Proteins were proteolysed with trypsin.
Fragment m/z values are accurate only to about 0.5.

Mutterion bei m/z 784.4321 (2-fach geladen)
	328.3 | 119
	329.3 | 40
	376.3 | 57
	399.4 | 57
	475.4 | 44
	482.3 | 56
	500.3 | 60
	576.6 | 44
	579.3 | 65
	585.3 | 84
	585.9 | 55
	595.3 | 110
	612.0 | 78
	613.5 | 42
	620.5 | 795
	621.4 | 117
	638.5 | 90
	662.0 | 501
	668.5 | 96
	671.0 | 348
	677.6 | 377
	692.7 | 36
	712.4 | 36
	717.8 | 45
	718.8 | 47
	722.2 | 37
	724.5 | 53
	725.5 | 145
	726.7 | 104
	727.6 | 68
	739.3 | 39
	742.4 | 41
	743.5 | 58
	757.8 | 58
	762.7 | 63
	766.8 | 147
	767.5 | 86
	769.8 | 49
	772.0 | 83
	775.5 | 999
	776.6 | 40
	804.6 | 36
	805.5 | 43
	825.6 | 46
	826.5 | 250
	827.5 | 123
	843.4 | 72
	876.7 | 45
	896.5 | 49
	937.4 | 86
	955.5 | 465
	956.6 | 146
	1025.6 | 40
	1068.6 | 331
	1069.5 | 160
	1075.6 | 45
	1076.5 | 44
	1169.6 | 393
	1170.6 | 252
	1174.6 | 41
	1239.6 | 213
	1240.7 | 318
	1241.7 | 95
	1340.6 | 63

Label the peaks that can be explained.
376.3  y3 +TKK
475.4  y4 +V
638.5  y5 +Y
725.5  y6 +S
826.5  y7 +T
955.5  y8 +E
1068.6  y9 +L
1169.6  y10 +T
1240.7  y11 +A
677.6  y12²⁺ +L
328.3  b3 +DVL
399.4  b4 +A
500.3  b5 +T
613.5  b6 +L
742.4  b7 +E
843.4  b8 +T
937.4  y8-H2O
668.5  y12-H2O²⁺
482.3  b5-H2O
595.3  b6-H2O
724.5  b7-H2O
825.6  b8-H2O
1075.6  b10-H2O
1174.6  b11-H2O
585.3  a6 or y10²⁺
775.5  precursor-H2O²⁺
827.5  y7 13C
956.6  y8 13C
1069.5  y9 13C
1170.6  y10 13C
1241.7  y11 13C

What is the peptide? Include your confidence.
DVLATLETSYVTKK [99%]